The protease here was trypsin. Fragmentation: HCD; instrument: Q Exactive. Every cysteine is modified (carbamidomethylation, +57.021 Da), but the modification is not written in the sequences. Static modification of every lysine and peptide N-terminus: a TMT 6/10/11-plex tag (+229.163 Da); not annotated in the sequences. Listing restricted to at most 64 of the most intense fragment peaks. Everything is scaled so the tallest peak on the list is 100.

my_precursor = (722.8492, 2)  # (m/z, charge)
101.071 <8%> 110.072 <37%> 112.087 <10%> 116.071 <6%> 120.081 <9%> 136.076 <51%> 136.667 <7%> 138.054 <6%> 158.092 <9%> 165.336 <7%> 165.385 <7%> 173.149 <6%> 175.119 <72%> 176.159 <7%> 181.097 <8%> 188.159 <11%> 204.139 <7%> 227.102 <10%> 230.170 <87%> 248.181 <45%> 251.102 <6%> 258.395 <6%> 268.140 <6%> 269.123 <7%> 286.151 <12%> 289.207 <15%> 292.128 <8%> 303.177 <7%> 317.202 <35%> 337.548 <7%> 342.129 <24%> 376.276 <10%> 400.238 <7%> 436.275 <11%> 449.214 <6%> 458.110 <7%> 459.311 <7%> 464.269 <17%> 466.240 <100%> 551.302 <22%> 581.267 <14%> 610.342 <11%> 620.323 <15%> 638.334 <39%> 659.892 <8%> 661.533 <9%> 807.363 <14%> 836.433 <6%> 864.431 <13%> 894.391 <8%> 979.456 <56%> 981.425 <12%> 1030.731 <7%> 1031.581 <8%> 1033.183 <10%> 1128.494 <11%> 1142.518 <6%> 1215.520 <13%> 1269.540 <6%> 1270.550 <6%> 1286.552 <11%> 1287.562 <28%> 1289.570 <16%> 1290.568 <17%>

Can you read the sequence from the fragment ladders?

Precursor record: m/z 722.8492 | charge 2+ | neutral mass 1443.684 Da.

Here is the y series, read from the C-terminus and starting from water plus a proton (19.018):
y1 175.119: +156.101 = R
y2 303.177: +128.058 = Q
y3 466.240: +163.063 = Y
y4 581.267: +115.027 = D
y6 807.363: +226.096 = possibly E + P (order not shown)
y7 894.391: +87.028 = S
y8 981.425: +87.034 = S
y9 1128.494: +147.069 = F
MH+ minus the last y ion: 316.20 = S with the terminal +229.16

b fragments, read from the N-terminus, starting with one proton (1.007):
b1 317.202: +316.195 = S with the terminal +229.16
b2 464.269: +147.067 = F
b3 551.302: +87.033 = S
b4 638.334: +87.032 = S
b6 864.431: +226.097 = possibly E + P (order not shown)
b7 979.456: +115.025 = D
b8 1142.518: +163.062 = Y
The gap from the last b ion to the whole peptide (MH+, less water) is 284.16, which corresponds to possibly Q + R (order not shown)

These singly charged ions give only part of the sequence: SFSS<226.097>DYQR.

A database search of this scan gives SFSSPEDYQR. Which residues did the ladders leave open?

- PE: calculated 226.095, observed 226.097
The whole peptide comes to 1443.683 Da, against 1443.684 measured.

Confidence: very strong
Interpreted peaks: 101.07 -> imm(Q), 112.09 -> imm(R-NH3), 120.08 -> imm(F), 136.08 -> imm(Y), 158.09 -> y1-NH3, 175.12 -> y1, 227.10 -> PE internal, 230.17 -> cleaved tag, 286.15 -> y2-NH3, 289.21 -> a1, 292.13 -> YQ internal, 303.18 -> y2, 317.20 -> b1, 342.13 -> PED internal, 436.28 -> a2, 449.21 -> y3-NH3, 464.27 -> b2, 466.24 -> y3, 551.30 -> b3, 581.27 -> y4, 610.34 -> a4, 620.32 -> b4-H2O, 638.33 -> b4, 807.36 -> y6, 836.43 -> a6, 864.43 -> b6, 894.39 -> y7, 979.46 -> b7, 981.43 -> y8, 1128.49 -> y9, 1142.52 -> b8